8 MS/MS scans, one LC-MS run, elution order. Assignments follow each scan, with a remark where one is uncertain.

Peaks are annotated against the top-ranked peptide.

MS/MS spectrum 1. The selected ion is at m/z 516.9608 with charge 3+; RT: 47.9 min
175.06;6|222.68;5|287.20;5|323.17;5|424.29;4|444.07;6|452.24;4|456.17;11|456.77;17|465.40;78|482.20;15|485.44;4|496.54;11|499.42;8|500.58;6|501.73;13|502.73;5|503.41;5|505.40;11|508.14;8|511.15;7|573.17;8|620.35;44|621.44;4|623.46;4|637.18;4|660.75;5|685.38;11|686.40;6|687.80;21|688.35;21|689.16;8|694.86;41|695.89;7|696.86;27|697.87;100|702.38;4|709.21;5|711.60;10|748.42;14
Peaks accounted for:
* 465.40 = y7^2+
* 620.35 = b3
* 687.80 = b9^2+
* 748.42 = b4
* 685.38 = y5-17
* 505.40 = b2
* 573.17 = y4
* 511.15 = prec-18^3+
* 686.40 = y5-17 isotope
* 175.06 = y1
* 222.68 = y3^2+
* 287.20 = y4^2+
* 621.44 = b3 isotope
* 702.38 = y5
* 424.29 = b5^2+
Candidate sequences:
- [TMTpro]-TVDQVEELRR: 0.99
Error: +0.9 ppm
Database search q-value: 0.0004
Observed mass: 1547.861 Da
Termini: one end was not made by the enzyme

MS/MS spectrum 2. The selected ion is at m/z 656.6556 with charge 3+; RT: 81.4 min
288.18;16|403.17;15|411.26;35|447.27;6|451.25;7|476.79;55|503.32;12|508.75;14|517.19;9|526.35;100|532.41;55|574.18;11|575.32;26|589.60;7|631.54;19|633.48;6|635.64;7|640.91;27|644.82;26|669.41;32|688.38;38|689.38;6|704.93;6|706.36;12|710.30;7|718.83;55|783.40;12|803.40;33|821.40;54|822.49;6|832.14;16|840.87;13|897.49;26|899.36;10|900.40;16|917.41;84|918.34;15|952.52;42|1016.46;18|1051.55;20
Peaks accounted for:
* 526.35 = b7^2+
* 917.41 = y8
* 532.41 = y4
* 476.79 = b6^2+
* 718.83 = b11^2+
* 821.40 = b5
* 952.52 = b6
* 688.38 = y6
* 411.26 = b5^2+
* 803.40 = y7
* 669.41 = b10^2+
* 640.91 = b9^2+
* 897.49 = b14^2+
* 575.32 = b3
* 1051.55 = b7
* 1016.46 = y9
* 900.40 = y8-17
* 288.18 = y2
* 832.14 = b13-18^2+
* 403.17 = y3
* 918.34 = y8 isotope
* 508.75 = y9^2+
* 840.87 = b13^2+
* 783.40 = b12^2+
* 706.36 = b4
* 574.18 = y10^2+ or b8-18^2+
* 517.19 = b7-18^2+
* 822.49 = b5 isotope
* 447.27 = b2
Candidate sequences:
- [TMTpro]-AAQMDMVNDGVEDLR: 0.99
Error: +1.9 ppm
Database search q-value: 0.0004
Observed mass: 1966.945 Da
Termini: one end was not made by the enzyme

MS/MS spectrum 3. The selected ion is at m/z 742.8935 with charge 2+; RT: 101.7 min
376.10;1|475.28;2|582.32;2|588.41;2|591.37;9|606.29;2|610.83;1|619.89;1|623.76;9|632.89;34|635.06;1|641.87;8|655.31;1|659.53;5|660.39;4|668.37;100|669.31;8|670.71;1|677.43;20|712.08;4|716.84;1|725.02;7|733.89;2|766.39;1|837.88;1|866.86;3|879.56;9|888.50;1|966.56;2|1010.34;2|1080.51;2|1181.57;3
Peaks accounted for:
* 879.56 = b5
* 1181.57 = b8
* 966.56 = b6
* 1080.51 = b7
* 475.28 = b2
* 766.39 = b4
Candidate sequences:
- [TMTpro]-AVC[Carbamidomethyl]MLSNTTAI: 0.90
Error: +1.7 ppm
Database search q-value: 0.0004
Observed mass: 1483.772 Da
Termini: one end was not made by the enzyme

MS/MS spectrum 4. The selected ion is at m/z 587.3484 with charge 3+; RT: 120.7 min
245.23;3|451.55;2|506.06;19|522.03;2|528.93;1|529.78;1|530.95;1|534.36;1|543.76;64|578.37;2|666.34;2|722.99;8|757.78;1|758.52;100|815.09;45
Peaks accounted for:
* 758.52 = b11^2+
* 815.09 = b12^2+
* 506.06 = b11^3+
* 722.99 = b10^2+
* 245.23 = y2
Candidate sequences:
- [TMTpro]-ALESPERPFLAIL: 0.90
Error: +1.7 ppm
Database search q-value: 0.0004
Observed mass: 1759.023 Da
Termini: one end was not made by the enzyme

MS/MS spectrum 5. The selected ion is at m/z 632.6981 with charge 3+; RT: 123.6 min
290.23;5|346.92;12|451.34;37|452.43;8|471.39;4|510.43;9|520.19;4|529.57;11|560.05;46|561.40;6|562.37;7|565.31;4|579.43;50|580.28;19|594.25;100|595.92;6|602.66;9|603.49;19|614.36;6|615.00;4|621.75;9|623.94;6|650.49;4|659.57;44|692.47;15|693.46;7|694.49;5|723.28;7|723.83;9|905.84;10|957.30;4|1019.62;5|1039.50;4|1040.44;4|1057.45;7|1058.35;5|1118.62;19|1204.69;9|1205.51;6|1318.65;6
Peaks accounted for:
* 579.43 = y2
* 659.57 = b8^2+
* 451.34 = y1
* 580.28 = y2 isotope
* 692.47 = y3
* 346.92 = y3^2+
* 529.57 = b6^2+
* 602.66 = b7^2+
* 723.83 = b9^2+
* 1204.69 = b7
* 452.43 = y1 isotope
* 1057.45 = b6
* 693.46 = y3 isotope
* 562.37 = y2-17
* 561.40 = y2-18
* 1205.51 = b7 isotope
* 1058.35 = b6 isotope
* 290.23 = y2^2+
* 565.31 = b2
* 1039.50 = b6-18
* 650.49 = b8-18^2+
Candidate sequences:
- [TMTpro]-FIEFDTFIQK[TMTpro]: 0.99
Error: +1.8 ppm
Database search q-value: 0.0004
Observed mass: 1895.072 Da
Termini: one end was not made by the enzyme

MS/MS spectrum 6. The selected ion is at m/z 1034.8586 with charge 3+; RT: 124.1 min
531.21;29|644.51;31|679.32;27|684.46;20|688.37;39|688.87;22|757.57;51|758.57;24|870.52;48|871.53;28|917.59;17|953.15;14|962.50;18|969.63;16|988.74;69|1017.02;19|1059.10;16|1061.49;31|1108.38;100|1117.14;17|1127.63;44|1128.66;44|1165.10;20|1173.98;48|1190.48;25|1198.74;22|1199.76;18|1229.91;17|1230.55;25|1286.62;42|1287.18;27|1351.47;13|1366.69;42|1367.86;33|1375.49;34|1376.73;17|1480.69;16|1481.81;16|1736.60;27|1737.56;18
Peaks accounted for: nothing assigned
Candidate sequences: unassigned
Observed mass: 3101.554 Da

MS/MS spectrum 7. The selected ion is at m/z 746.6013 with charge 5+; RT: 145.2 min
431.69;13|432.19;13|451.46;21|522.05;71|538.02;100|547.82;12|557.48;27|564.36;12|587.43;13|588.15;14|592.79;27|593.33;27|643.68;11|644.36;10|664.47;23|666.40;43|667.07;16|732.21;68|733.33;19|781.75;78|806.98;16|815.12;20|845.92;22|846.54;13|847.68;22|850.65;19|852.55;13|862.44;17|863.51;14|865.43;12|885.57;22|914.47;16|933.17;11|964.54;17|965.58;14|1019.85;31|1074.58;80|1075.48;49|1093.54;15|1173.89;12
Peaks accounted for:
* 538.02 = y10^2+
* 1074.58 = y10
* 522.05 = b7^2+
* 732.21 = b4
* 1075.48 = y10 isotope
* 666.40 = b10^2+
* 1019.85 = y20^2+
* 850.65 = y17^2+
* 733.33 = b4 isotope
* 862.44 = y8
* 914.47 = y18^2+
* 587.43 = y11^2+
* 432.19 = y4
* 431.69 = y8^2+
Candidate sequences:
- [TMTpro]-ALQDPNVAAFMVEPIQGEAGVIVPDPGYLTGVR isolated at M+1: 0.90
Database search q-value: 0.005
Observed mass: 3727.970 Da (M+1 peak)

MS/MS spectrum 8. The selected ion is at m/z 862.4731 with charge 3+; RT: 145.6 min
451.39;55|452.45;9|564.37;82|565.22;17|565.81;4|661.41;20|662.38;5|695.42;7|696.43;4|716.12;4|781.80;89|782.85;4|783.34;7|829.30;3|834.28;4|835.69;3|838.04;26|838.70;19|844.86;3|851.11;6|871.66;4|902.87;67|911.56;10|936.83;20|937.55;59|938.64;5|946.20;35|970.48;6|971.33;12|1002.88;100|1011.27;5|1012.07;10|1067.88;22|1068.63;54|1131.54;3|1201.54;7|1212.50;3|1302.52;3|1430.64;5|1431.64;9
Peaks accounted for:
* 1002.88 = b15-18^2+ or b15-17^2+
* 781.80 = b11^2+
* 564.37 = y2
* 902.87 = b13^2+
* 451.39 = y1
* 946.20 = b14^2+
* 838.04 = b12^2+
* 1067.88 = b16^2+
* 661.41 = b3
* 936.83 = b14-18^2+
* 565.22 = y2 isotope
* 911.56 = y5
* 452.45 = y1 isotope
* 695.42 = y3
* 1201.54 = b8
* 970.48 = b6
* 662.38 = b3 isotope
* 1430.64 = b10
* 716.12 = b10^2+
* 565.81 = b7^2+
* 1302.52 = b9
Candidate sequences:
- [TMTpro]-AGK[Succinyl]PVIC[Carbamidomethyl]ATQMLESMIK[TMTpro]: 0.90
Error: +2.0 ppm
Observed mass: 2584.397 Da

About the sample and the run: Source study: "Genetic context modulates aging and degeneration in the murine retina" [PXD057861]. Origin (species): Mus musculus. Proteomics part of a multi-omics study of retinal aging across nine genetically diverse mouse strains (C57BL/6J, 129S1/SvImJ, NZO/HlLtJ, WSB/EiJ, CAST/EiJ, PWK/PhJ, NOD/ShiLtJ, A/J, BALB/cJ) at 4, 12 and 18+ months in both sexes. Retinal samples were randomized into TMTpro 16-plex multiplexes with a pooled carrier channel, so each run mixes strains and ages. Conditions of this sample: material: retina; mixed conditions: nine mouse strains at 4, 12 and 18 months, both sexes, plus pooled carrier channel. Proteolytic enzyme: trypsin. MS instrument: Orbitrap Eclipse | fragmentation: CID. Low-resolution MS/MS; allow 0.5 m/z on fragment masses.